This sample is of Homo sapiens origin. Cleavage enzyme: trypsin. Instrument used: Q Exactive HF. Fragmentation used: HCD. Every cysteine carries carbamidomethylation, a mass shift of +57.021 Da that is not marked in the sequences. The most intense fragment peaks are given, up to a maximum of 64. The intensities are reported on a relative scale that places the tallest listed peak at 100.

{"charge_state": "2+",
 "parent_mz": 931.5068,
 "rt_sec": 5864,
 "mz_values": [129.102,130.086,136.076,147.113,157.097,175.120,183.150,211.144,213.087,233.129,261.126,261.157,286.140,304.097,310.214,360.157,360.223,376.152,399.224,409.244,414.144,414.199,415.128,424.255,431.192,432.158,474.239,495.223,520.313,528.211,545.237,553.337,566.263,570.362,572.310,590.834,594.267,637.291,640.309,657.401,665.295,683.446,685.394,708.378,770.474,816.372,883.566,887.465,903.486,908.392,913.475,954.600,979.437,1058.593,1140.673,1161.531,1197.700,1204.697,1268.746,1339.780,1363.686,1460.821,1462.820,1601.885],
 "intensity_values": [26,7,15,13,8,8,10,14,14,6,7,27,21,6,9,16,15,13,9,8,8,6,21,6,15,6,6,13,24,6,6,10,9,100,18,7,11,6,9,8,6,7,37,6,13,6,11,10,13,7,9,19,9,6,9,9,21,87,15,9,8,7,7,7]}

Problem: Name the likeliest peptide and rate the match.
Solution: YPDFAAGWALSIPLVNK
P(correct): 90%
Next best: none

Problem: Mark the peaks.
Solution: y(5) = 570.362 | y(2) = 261.157 | y(1)-H2O = 129.102 | y(11) = 1197.700 | y(9) = 954.600 | int. PDF = 360.157 | int. PDFA = 431.192 | imm Y = 136.076 | y(3) = 360.223 | y(12) = 1268.746 | int. PD = 213.087 | int. IP = 211.144 | y(1) = 147.113 | y(7) = 770.474 | b(3) = 376.152 | y(8) = 883.566 | b(5) = 594.267 | int. IP-CO = 183.150 | y(5)-NH3 = 553.337 | y(10) = 1140.673 | y(13) = 1339.780 | b(11)-H2O = 1161.531 | int. PLV = 310.214 | b(9) = 979.437 | a(5) = 566.263 | y(6) = 683.446 | b(8) = 908.392 | y(11)-NH3++ = 590.834 | y(1)-NH3 = 130.086 | b(2) = 261.126 | y(15) = 1601.885 | a(2) = 233.129 | b(6) = 665.295 | int. PLVN = 424.255

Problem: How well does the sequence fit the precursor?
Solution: The calculated m/z comes out at 931.4960, for an error of +11.6 ppm.

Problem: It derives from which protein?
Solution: Beta-1,3-glucosyltransferase (B3GLCT, Q6Y288), residues 183 to 199.

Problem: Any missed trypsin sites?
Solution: Count: 0.